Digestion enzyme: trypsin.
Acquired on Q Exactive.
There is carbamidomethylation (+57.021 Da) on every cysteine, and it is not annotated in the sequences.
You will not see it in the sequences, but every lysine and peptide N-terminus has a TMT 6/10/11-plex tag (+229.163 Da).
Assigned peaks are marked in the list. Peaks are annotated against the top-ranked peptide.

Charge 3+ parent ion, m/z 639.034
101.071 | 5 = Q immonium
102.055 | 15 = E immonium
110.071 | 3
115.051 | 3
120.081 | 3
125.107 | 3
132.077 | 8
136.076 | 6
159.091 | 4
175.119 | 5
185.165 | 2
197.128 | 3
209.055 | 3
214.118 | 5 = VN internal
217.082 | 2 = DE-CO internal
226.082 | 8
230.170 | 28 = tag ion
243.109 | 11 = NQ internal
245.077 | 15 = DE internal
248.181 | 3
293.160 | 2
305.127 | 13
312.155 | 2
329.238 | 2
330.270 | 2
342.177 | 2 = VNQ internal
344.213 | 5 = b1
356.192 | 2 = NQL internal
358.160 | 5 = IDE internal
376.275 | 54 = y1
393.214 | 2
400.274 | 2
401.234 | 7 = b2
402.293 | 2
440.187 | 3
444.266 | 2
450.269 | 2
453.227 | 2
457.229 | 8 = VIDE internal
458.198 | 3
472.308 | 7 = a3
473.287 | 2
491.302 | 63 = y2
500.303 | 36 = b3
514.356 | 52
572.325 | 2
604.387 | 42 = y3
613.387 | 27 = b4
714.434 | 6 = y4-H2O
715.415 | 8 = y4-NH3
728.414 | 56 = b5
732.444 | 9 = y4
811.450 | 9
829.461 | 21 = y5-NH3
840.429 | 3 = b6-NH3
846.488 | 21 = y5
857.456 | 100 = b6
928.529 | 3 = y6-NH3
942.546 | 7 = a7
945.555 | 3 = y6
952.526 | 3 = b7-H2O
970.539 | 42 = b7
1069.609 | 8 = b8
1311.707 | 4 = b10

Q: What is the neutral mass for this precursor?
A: Neutral mass: 1914.080 Da; formula: (m/z − 1.00728) × 3.

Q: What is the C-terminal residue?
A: K = lysine.

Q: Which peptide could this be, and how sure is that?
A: NGVIDELVNQLDK, 99%